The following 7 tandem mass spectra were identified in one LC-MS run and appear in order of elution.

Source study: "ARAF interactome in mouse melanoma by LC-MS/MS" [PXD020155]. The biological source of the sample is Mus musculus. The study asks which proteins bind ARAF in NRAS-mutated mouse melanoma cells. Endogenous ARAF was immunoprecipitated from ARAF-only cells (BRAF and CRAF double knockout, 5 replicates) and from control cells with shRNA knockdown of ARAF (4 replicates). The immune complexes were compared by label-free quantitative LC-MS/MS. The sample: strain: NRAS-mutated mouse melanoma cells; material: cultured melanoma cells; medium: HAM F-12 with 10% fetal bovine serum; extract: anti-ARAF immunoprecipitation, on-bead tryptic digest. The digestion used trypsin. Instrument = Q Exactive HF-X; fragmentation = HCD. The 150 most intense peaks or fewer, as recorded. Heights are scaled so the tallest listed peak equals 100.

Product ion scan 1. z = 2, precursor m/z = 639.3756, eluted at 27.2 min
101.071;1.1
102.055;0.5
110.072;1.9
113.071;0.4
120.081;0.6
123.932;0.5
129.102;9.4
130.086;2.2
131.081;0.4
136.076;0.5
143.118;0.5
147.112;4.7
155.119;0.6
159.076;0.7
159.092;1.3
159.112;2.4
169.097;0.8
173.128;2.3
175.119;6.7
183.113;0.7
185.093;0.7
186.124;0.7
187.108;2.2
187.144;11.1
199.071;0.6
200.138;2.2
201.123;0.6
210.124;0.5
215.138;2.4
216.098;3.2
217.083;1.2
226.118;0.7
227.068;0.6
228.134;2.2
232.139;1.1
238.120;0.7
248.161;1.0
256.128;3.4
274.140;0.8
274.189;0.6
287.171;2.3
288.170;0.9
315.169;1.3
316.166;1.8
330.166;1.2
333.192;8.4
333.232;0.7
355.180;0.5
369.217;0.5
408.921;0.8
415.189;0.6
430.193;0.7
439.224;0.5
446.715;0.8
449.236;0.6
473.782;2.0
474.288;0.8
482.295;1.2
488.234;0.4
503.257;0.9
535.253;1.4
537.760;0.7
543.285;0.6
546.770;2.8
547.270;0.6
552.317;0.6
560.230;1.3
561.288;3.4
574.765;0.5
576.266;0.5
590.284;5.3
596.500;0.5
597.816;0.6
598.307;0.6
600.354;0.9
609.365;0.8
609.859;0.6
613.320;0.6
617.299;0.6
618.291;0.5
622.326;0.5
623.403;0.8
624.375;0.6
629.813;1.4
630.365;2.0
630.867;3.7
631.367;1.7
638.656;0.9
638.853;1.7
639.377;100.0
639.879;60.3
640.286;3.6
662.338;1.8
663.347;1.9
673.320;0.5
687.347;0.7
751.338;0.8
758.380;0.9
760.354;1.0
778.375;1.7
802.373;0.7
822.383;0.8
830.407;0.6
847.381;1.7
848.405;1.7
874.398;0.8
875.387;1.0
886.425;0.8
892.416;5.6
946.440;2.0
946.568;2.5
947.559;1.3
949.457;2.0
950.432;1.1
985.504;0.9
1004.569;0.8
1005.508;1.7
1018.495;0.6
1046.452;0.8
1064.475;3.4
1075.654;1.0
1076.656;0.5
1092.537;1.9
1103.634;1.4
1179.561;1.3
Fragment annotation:
ion	m/z
immonium H	110.072
a2	131.081
b2	159.076
y1	175.119
b3	216.098
y2	274.189
a4	287.171
b4	315.169
y8-17^2+	473.782
y8-17^2+ isotope	474.288
y8^2+	482.295
b11^2+	552.317
y5	623.403
parent-18^2+	630.365
parent-17^2+	630.867
parent-17^2+ isotope	631.367
parent^2+	639.377
parent^2+ isotope	639.879
y8-17	946.568
b10	1004.569
b11	1103.634
Shortlist:
#1 SAGVPSRVIHVR (prob. 99%)
Likely interfering peptide: VSSINDKSDWK [z=2] - y1 147.112, b2 187.108, b3 274.140, y2 333.192, y4 535.253, y5 663.347, y6 778.375, y7 892.416, y8 1005.508, y9 1092.537, y10 1179.561

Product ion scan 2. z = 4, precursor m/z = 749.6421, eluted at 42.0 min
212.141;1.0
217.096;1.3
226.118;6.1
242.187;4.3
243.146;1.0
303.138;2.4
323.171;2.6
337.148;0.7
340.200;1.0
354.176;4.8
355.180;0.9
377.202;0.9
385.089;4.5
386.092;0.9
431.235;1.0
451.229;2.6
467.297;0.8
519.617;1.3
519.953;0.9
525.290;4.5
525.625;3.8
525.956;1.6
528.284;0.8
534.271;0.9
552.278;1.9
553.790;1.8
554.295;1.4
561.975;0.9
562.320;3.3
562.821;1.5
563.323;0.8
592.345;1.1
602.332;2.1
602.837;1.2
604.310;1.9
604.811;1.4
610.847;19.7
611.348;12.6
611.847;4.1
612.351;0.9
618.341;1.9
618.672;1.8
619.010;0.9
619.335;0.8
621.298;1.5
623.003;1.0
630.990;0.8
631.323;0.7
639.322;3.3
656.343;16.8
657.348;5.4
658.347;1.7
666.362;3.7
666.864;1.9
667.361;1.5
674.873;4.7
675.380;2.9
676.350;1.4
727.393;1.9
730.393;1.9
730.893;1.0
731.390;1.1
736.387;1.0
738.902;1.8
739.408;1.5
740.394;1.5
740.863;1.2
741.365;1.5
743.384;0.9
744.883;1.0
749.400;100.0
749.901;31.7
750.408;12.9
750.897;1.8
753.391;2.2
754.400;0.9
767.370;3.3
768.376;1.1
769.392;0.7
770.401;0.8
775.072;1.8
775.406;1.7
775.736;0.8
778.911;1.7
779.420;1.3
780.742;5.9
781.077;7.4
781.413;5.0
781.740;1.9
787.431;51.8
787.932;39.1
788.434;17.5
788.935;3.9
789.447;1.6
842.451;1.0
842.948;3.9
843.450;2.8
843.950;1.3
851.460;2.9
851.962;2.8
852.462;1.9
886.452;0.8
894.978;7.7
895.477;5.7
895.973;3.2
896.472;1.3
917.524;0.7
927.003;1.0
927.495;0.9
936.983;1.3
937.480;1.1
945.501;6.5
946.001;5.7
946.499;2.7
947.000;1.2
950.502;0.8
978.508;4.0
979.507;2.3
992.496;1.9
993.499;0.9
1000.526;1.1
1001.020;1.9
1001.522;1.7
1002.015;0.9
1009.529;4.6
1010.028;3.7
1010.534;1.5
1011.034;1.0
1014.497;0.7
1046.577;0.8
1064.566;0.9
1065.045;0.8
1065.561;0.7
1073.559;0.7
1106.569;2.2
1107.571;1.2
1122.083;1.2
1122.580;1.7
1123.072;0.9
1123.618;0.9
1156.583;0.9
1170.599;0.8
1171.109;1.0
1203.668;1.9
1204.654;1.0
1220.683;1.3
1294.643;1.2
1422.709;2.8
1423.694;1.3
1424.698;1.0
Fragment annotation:
ion	m/z
internal PQ	226.118
internal LK	242.187
b2	303.138
internal PQP	323.171
internal PQQ	354.176
internal PQQ isotope	355.180
b6^2+	377.202
b3	431.235
internal QPPQ	451.229
internal LKPQ	467.297
y14^3+	525.290
y14^3+ isotope	525.625
y14^3+ 2nd isotope	525.956
b4	528.284
internal PPQQT	552.278
b9^2+	553.790
b9^2+ isotope	554.295
y10^2+	562.320
y10^2+ isotope	562.821
y10^2+ 2nd isotope	563.323
b5-64	592.345
y11-17^2+	602.332
y11-17^2+ isotope	602.837
b10^2+	604.310
b10^2+ isotope	604.811
y11^2+	610.847
y11^2+ isotope	611.348
y11^2+ 2nd isotope	611.847
y11^2+ 3rd isotope	612.351
b5-17	639.322
b5	656.343
b5 isotope	657.348
b5 2nd isotope	658.347
y12-17^2+	666.362
y12-17^2+ isotope	666.864
y12-17^2+ 2nd isotope	667.361
y12^2+	674.873
y12^2+ isotope	675.380
y13-17^2+	730.393
y13-17^2+ isotope	730.893
y13-17^2+ 2nd isotope	731.390
y13^2+	738.902
y13^2+ isotope	739.408
b6	753.391
b6 isotope	754.400
y14-17^2+	778.911
y14-17^2+ isotope	779.420
y21^3+	780.742
y21^3+ isotope	781.077
y21^3+ 2nd isotope	781.413
y21^3+ 3rd isotope	781.740
y14^2+	787.431
y14^2+ isotope	787.932
y14^2+ 2nd isotope	788.434
y14^2+ 3rd isotope	788.935
y15-18^2+	842.451
y15-17^2+	842.948
y15-17^2+ isotope	843.450
y15-17^2+ 2nd isotope	843.950
y15^2+	851.460
y15^2+ isotope	851.962
y15^2+ 2nd isotope	852.462
y16^2+	894.978
y16^2+ isotope	895.477
y16^2+ 2nd isotope	895.973
y16^2+ 3rd isotope	896.472
y17^2+	945.501
y17^2+ isotope	946.001
y17^2+ 2nd isotope	946.499
y17^2+ 3rd isotope	947.000
b8	978.508
b8 isotope	979.507
y18-18^2+	1000.526
y18-17^2+	1001.020
y18-17^2+ isotope	1001.522
y18-17^2+ 2nd isotope	1002.015
y18^2+	1009.529
y18^2+ isotope	1010.028
y18^2+ 2nd isotope	1010.534
y18^2+ 3rd isotope	1011.034
y19-17^2+	1065.045
y19^2+	1073.559
b9	1106.569
b9 isotope	1107.571
y20^2+	1122.083
y20^2+ isotope	1122.580
y20^2+ 2nd isotope	1123.072
y21^2+	1170.599
y21^2+ isotope	1171.109
y11-17	1203.668
y11	1220.683
b11	1294.643
b12	1422.709
Shortlist:
#1 (+42.01)-M(+15.99)LKPQPPQQTSQPQQPPPTQQAVARR (prob. 99%)

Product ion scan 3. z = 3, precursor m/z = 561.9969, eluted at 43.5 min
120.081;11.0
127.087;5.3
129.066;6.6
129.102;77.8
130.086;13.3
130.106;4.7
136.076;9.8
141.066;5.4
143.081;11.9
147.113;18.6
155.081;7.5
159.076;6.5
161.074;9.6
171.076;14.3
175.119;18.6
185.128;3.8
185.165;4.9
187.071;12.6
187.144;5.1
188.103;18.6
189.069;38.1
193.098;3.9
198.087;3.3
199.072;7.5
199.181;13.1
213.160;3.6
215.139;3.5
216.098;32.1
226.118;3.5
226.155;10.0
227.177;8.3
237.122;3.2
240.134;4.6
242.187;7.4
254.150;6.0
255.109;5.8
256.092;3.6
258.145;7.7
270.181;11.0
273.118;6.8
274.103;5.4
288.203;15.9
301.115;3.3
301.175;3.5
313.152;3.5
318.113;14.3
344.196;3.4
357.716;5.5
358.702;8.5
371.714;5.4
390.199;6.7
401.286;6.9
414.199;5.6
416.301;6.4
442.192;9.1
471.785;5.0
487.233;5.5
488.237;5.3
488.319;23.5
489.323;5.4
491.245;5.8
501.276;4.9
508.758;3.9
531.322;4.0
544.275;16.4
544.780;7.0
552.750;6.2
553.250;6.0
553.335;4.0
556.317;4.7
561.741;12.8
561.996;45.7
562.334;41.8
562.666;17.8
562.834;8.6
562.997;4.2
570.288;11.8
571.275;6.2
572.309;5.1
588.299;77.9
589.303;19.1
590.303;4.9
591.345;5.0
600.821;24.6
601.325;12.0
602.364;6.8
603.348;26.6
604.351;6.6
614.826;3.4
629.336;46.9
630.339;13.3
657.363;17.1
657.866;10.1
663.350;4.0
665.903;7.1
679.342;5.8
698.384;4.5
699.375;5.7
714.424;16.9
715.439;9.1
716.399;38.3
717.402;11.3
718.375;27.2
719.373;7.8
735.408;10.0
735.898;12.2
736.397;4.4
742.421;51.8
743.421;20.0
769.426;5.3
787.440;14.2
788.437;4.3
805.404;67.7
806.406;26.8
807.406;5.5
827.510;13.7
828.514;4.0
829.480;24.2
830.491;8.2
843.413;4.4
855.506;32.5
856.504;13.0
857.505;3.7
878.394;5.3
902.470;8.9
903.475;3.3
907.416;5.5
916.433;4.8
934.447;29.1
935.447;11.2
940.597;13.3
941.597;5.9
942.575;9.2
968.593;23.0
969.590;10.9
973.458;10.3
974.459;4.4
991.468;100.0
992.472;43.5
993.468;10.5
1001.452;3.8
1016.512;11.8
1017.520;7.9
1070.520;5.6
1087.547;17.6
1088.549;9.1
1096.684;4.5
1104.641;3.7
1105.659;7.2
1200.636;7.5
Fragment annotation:
ion	m/z
y1-18	129.102
y1-17	130.086
y1-18 isotope	130.106
y1	147.113
y4-18^2+	237.122
y2-18	258.145
internal PTN	313.152
y6^2+	358.702
b8^2+	371.714
y3	390.199
internal PTNE	442.192
y8^2+	471.785
y4	491.245
b5	501.276
parent-17^3+	556.317
parent^3+	561.996
parent^3+ isotope	562.334
parent^3+ 2nd isotope	562.666
parent^3+ 3rd isotope	562.997
y5-18	570.288
y5-17	571.275
b6	572.309
y5	588.299
y5 isotope	589.303
y5 2nd isotope	590.303
b7	629.336
b7 isotope	630.339
y6-18	698.384
y6-17	699.375
a8	714.424
y6	716.399
y6 isotope	717.402
b8	742.421
b8 isotope	743.421
b15^2+	769.426
a9	827.510
a9 isotope	828.514
y7	829.480
b9	855.506
b9 isotope	856.504
b9 2nd isotope	857.505
a10	940.597
a10 isotope	941.597
y8	942.575
b10	968.593
b10 isotope	969.590
b11	1096.684
Shortlist:
#1 GRSSIAGLLLKPTNEK (prob. 99%)
Likely interfering peptide: MGESDDSILR [z=2] - y1 175.119, b2 189.069, y2 288.203, b3 318.113, y3 401.286, y4 488.319, y5 603.348, y6 718.375, y7 805.404, y8 934.447, y9 991.468

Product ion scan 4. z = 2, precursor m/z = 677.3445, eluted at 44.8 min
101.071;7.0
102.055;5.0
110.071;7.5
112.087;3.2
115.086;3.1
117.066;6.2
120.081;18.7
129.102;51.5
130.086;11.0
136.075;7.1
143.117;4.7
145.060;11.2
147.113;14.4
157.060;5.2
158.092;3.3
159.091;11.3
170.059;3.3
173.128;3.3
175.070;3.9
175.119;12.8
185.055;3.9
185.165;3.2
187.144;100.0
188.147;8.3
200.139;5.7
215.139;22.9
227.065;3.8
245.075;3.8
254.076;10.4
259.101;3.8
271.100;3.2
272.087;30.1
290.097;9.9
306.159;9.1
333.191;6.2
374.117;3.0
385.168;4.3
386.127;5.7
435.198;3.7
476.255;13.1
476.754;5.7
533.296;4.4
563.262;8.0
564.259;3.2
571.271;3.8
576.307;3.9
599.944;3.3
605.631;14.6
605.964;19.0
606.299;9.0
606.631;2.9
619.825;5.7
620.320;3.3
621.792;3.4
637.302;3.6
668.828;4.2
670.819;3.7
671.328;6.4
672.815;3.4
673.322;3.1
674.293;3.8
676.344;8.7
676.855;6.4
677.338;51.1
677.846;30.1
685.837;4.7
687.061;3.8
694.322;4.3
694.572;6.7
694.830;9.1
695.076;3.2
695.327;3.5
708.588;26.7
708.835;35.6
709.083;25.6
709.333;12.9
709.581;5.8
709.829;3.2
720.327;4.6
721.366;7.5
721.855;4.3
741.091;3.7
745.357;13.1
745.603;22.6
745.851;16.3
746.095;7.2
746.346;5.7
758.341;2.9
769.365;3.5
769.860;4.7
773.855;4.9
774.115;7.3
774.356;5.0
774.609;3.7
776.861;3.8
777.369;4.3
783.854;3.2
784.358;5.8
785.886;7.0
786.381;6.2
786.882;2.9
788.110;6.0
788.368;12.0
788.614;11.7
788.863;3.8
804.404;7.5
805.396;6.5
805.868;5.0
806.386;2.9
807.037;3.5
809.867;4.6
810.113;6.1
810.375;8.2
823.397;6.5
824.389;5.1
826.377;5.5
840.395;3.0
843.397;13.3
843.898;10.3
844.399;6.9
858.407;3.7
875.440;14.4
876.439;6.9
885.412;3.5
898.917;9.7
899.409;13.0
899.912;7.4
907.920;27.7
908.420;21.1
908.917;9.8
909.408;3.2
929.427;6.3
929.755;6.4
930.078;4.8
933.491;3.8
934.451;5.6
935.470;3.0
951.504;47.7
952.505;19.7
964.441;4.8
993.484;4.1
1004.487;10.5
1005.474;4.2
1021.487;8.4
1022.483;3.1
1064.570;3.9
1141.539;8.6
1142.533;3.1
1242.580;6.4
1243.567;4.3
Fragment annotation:
ion	m/z
immonium R-17	112.087
y1-18	129.102
y1-17	130.086
immonium Y	136.075
y1	147.113
immonium W	159.091
a2	175.070
b2-18	185.055
b3-18	272.087
b3	290.097
y2	333.191
b4-18	385.168
y7^2+	476.255
y7^2+ isotope	476.754
y9^2+	576.307
y10^2+	619.825
parent-17^2+	668.828
parent^2+	677.338
parent^2+ isotope	677.846
internal PTRTYW	805.396
y7-18	933.491
y7	951.504
y7 isotope	952.505
b9	1021.487
b9 isotope	1022.483
y8	1064.570
Shortlist:
#1 DSSLPTRTYWK (prob. 99%)
Likely interfering peptide: TLEDEAKTHEAQIQEMR [z=3] - y1 175.119, b2 215.139, y2 306.159, y3 435.198, y4 563.262, y5 676.344, y6 804.404, y7 875.440, y9 1141.539, y10 1242.580

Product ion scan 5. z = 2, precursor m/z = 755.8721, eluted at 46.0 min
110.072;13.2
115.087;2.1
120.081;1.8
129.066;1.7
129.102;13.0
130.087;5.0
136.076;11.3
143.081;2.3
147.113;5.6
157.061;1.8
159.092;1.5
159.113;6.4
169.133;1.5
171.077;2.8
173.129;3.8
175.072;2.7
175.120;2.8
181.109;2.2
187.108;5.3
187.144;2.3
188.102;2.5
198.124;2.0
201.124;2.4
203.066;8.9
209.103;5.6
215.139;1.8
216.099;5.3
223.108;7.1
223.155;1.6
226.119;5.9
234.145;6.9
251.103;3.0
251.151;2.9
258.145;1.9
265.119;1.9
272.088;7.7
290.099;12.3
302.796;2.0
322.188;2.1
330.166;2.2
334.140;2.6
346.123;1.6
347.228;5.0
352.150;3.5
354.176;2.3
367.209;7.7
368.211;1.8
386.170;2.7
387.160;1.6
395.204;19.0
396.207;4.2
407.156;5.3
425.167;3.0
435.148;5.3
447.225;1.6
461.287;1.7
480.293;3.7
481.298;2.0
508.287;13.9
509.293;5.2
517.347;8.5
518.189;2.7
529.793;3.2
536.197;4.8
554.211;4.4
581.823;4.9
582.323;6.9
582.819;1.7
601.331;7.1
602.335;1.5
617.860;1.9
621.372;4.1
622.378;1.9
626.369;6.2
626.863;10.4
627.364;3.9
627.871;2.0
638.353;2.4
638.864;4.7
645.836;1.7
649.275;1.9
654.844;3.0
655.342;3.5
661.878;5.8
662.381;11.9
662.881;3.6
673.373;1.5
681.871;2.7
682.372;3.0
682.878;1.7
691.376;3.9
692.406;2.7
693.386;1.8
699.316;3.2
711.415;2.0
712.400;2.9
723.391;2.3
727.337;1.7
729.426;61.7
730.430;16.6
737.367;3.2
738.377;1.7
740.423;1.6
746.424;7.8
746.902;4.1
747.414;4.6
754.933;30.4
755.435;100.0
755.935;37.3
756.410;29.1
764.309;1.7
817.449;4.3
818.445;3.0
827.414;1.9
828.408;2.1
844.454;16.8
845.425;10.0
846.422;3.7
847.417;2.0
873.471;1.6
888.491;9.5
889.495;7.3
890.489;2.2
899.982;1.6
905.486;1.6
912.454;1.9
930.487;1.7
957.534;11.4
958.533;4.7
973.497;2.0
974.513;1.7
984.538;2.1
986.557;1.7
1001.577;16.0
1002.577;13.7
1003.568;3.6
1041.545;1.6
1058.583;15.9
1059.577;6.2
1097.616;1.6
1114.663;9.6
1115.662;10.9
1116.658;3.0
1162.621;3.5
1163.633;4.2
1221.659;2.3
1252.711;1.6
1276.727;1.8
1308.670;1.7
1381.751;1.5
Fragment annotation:
ion	m/z
y1-18	129.102
y1-17	130.087
immonium Y	136.076
y1	147.113
a2	175.072
b2	203.066
b3-18	272.088
b3	290.099
internal TLD	330.166
internal SYT-18	334.140
internal SYT	352.150
b4-18	435.148
y4	517.347
y9^2+	529.793
b5-18	536.197
b5	554.211
y11-18^2+	645.836
y11^2+	654.844
y11^2+ isotope	655.342
y6-18	711.415
y6-17	712.400
y6	729.426
y6 isotope	730.430
b7-18	764.309
y7	844.454
y8	957.534
y8 isotope	958.533
y9	1058.583
y9 isotope	1059.577
y10	1221.659
y11	1308.670
Shortlist:
#1 SDSYTLDPDTLRK (prob. 99%)

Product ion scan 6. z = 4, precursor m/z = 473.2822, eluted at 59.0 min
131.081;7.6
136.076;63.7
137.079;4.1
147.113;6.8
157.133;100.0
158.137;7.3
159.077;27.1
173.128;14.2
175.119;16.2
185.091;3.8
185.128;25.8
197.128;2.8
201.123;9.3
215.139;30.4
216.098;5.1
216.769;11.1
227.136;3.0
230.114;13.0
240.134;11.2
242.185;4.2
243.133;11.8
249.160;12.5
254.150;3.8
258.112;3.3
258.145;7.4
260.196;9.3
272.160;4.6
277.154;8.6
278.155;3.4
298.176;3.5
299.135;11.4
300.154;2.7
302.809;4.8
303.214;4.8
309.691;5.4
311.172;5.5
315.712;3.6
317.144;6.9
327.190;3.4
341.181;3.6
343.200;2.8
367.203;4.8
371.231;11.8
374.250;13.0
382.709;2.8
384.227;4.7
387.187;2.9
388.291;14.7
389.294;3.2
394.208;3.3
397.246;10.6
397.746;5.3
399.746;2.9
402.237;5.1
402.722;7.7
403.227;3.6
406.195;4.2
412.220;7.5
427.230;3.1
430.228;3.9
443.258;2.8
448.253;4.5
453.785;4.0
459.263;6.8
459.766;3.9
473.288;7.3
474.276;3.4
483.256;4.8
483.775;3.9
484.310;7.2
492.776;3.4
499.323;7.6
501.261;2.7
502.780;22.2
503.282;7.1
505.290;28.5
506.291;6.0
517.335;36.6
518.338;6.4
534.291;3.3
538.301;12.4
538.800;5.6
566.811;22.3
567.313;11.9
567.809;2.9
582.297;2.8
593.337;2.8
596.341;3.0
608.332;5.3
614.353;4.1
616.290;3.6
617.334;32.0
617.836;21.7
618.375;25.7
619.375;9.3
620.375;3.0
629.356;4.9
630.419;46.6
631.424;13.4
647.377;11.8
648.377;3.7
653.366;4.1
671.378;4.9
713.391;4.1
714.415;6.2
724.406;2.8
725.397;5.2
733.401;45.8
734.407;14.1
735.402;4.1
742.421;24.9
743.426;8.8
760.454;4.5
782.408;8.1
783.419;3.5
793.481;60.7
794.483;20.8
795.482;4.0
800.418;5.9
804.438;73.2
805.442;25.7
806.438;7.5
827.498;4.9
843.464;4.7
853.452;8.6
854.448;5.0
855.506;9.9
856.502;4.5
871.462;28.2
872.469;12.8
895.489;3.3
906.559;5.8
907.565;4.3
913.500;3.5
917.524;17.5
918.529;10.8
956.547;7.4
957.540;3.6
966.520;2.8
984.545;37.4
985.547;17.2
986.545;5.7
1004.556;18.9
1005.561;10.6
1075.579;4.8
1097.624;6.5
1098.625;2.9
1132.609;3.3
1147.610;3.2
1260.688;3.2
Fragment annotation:
ion	m/z
immonium Y	136.076
immonium Y isotope	137.079
y1	147.113
a2	215.139
y2-18	242.185
b2	243.133
internal LSA-18	254.150
y2	260.196
internal LSA	272.160
y5^2+	315.712
a3	343.200
internal LEK	371.231
y3	388.291
y3 isotope	389.294
y6^2+	397.246
y6^2+ isotope	397.746
internal YLE	406.195
b8-18^2+	448.253
y7^2+	453.785
b9-18^2+	483.775
internal LEKL	484.310
b9^2+	492.776
y4-18	499.323
y4	517.335
y4 isotope	518.338
internal YLEK	534.291
y5	630.419
y5 isotope	631.424
b6	713.391
y13^2+	760.454
y6	793.481
y6 isotope	794.483
y6 2nd isotope	795.482
b8-18	895.489
y7	906.559
y7 isotope	907.565
b8	913.500
a9	956.547
b9-18	966.520
b9	984.545
b9 isotope	985.547
b9 2nd isotope	986.545
b10	1097.624
b10 isotope	1098.625
b11	1260.688
Shortlist:
#1 LEQVRSLSAIYLEKLK (prob. 99%)
Likely interfering peptide: AITGASLADIMAKR [z=3] - y1 175.119, b2 185.128, y2 303.214, y3 374.250, b6 501.261, y4 505.290, b7 614.353, y5 618.375, y6 733.401, b9 800.418, y7 804.438, y8 917.524, y9 1004.556, y11 1132.609

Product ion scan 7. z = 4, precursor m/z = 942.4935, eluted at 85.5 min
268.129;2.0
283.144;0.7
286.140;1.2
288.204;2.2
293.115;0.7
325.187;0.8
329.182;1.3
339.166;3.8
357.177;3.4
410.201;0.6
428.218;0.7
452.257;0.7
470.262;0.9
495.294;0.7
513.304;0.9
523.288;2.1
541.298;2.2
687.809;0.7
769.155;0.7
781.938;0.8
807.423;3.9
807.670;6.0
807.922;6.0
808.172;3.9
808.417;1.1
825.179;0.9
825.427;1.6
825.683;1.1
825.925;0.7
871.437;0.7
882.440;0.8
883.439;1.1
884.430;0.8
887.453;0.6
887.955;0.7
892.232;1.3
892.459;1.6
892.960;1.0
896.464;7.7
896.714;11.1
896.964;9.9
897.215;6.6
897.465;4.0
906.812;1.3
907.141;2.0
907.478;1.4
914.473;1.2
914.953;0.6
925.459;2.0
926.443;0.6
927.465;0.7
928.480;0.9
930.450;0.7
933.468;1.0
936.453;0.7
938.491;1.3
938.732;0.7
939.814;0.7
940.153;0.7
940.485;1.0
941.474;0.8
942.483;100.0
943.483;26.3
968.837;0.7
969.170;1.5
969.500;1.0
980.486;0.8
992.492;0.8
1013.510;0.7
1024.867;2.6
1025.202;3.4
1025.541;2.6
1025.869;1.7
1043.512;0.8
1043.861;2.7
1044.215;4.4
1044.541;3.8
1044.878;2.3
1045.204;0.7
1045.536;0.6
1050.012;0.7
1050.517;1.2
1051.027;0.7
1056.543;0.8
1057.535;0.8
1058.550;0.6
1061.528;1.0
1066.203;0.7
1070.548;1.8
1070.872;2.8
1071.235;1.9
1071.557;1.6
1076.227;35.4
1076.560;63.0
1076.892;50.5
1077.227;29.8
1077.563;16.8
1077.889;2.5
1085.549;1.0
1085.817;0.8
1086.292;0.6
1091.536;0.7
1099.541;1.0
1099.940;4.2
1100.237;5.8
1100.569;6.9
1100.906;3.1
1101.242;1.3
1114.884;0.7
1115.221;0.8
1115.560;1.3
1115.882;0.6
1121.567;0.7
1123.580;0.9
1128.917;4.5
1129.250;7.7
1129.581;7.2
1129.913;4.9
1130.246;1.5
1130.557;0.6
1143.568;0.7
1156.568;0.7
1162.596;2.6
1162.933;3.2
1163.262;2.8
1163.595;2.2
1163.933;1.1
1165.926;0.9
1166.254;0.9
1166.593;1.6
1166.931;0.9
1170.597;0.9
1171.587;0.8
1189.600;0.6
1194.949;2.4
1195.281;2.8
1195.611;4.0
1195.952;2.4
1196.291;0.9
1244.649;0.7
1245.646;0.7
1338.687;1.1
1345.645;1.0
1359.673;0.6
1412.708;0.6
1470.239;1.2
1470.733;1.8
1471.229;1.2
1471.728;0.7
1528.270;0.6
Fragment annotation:
ion	m/z
internal PTS-18	268.129
internal PTS	286.140
y2	288.204
internal ASVA	329.182
internal APTS	357.177
internal PGPAS	410.201
b5	470.262
a6	513.304
b6-18	523.288
b6	541.298
y14^2+	781.938
y8	896.464
y26^3+	906.812
y26^3+ isotope	907.141
y26^3+ 2nd isotope	907.478
y28^3+	968.837
y28^3+ isotope	969.170
y28^3+ 2nd isotope	969.500
y30^3+	1024.867
y30^3+ isotope	1025.202
y30^3+ 2nd isotope	1025.541
y30^3+ 3rd isotope	1025.869
y32^3+	1076.227
y32^3+ isotope	1076.560
y32^3+ 2nd isotope	1076.892
y32^3+ 3rd isotope	1077.227
y34^3+	1128.917
y34^3+ isotope	1129.250
y34^3+ 2nd isotope	1129.581
y34^3+ 3rd isotope	1129.913
y35^3+	1162.596
y35^3+ isotope	1162.933
y35^3+ 2nd isotope	1163.262
y35^3+ 3rd isotope	1163.595
y36^3+	1194.949
y36^3+ isotope	1195.281
y36^3+ 2nd isotope	1195.611
y36^3+ 3rd isotope	1195.952
b27^2+	1244.649
Shortlist:
#1 LAPTSAPGPASVASSASGPERPSEAVLRQVFGAFGEIR (prob. 90%)